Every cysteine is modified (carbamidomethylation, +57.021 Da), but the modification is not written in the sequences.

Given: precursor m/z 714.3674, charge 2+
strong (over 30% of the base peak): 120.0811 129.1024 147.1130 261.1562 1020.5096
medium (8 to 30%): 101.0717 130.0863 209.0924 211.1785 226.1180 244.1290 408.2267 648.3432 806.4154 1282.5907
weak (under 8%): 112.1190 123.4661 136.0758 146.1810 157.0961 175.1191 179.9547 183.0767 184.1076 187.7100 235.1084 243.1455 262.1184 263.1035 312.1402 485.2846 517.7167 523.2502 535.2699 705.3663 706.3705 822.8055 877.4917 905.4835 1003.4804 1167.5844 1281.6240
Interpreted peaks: y1 at 147.1130 | y2 at 261.1562 | y3 at 408.2267 | y4 at 523.2502 | b4 at 485.2846 | b5 at 648.3432 | b6 at 705.3663 | b7 at 806.4154 | b8 at 905.4835 | b9 at 1020.5096 | b10 at 1167.5844 | b11 at 1281.6240 | y1-H2O at 129.1024 | y1-NH3 at 130.0863 | y2-H2O at 243.1455 | y2-NH3 at 244.1290 | b9-NH3 at 1003.4804 | a8 at 877.4917 | internal DF-CO at 235.1084 | internal FN at 262.1184 | internal DF at 263.1035 | Q immonium at 101.0717 | F immonium at 120.0811 | Y immonium at 136.0758
Match: RTQVYGTVDFNK [0.99]
PTMs: none
Molecular formula: C63H98N18O20
Precursor mass error: -0.2 ppm
Explained intensity: 82%
From protein: Porin (H16_A0083, Q0KFI6)
Residues: 328-339
Precursor neutral mass: 1426.720 Da

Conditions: This one is from Cupriavidus necator H16. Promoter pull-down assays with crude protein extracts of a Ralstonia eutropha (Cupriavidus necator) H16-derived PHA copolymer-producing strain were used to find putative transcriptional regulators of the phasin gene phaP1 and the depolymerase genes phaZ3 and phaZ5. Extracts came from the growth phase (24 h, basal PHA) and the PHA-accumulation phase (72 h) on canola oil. Recorded for this sample: strain: Re2058/pCB113 (derived from H16); material: promoter pull-down eluate from crude protein extract; medium: mineral salts medium with canola oil and urea; treatment: promoter DNA pull-down. Proteins were subjected to digestion with trypsin. Data acquired on Q Exactive HF. Fragment peaks have been charge-reduced to 1+ wherever their charge could be determined.